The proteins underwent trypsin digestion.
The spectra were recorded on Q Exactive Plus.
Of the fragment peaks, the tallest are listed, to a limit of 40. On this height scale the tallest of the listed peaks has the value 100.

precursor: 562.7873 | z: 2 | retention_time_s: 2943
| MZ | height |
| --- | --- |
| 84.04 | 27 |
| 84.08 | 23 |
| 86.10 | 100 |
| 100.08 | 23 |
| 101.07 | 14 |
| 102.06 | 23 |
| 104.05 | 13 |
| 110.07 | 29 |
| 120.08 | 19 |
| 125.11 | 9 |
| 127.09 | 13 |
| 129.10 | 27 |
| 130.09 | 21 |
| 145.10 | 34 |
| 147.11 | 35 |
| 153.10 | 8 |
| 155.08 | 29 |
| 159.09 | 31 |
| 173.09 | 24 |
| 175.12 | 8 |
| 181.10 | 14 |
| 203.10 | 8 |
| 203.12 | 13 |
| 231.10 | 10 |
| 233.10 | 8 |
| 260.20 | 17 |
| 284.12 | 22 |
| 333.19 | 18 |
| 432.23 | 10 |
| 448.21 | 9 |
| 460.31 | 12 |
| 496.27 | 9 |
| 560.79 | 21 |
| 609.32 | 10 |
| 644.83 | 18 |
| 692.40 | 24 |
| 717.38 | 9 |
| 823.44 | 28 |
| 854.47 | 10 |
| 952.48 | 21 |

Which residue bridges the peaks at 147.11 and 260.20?
Spacing 113.09 -> leucine or isoleucine (L/I), residue mass 113.08.

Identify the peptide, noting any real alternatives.
ATEMMTSLLK, probability 99%

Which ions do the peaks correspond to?
84.04,E-H2O immonium
84.08,K-NH3 immonium
86.10,L/I immonium
102.06,E immonium
104.05,M immonium
129.10,y1-H2O
130.09,y1-NH3
145.10,a2
147.11,y1
155.08,b2-H2O
173.09,b2
203.10,TE-CO internal
231.10,TE internal
233.10,MT internal
260.20,y2
284.12,b3-H2O
460.31,y4
692.40,y6
823.44,y7
952.48,y8

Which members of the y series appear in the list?
y1, y2, y4, y6, y7 and y8.